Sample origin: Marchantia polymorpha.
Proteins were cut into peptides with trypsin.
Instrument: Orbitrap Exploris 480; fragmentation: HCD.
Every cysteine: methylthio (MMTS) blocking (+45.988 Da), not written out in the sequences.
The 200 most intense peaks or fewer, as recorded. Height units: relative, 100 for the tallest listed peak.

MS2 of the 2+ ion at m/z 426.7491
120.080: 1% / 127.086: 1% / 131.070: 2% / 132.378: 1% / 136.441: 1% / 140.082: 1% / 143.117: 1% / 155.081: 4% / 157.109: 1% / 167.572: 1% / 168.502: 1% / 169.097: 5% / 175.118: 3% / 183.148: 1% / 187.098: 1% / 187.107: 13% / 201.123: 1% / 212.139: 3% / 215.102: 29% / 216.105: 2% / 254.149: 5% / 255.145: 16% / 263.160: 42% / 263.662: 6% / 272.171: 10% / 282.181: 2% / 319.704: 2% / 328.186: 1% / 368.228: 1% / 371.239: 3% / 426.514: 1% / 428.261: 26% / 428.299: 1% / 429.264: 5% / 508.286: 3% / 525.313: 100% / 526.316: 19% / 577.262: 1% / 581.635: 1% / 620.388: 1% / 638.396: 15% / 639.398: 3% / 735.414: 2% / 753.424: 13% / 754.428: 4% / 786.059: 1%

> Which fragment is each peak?
175.118 y1 +R
272.171 y2 +P
371.239 y3 +V
525.313 y5 +PG
263.160 y5++
638.396 y6 +L
319.704 y6++
753.424 y7 +D
215.102 b2 +VD
328.186 b3 +L
157.109 y1-H2O
255.145 y2-NH3
508.286 y5-NH3
735.414 y7-H2O
187.107 a2
127.086 int. PG-CO
155.081 int. PG
254.149 int. PGV
216.105 b2 isotope
263.662 y5++ isotope
526.316 y5 isotope
639.398 y6 isotope
754.428 y7 isotope

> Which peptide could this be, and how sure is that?
VDLPGVPR
Confidence in the match: 99%

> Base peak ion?
The peak at m/z 525.313 is y5: the last 5 residues (PGVPR), charge 1+.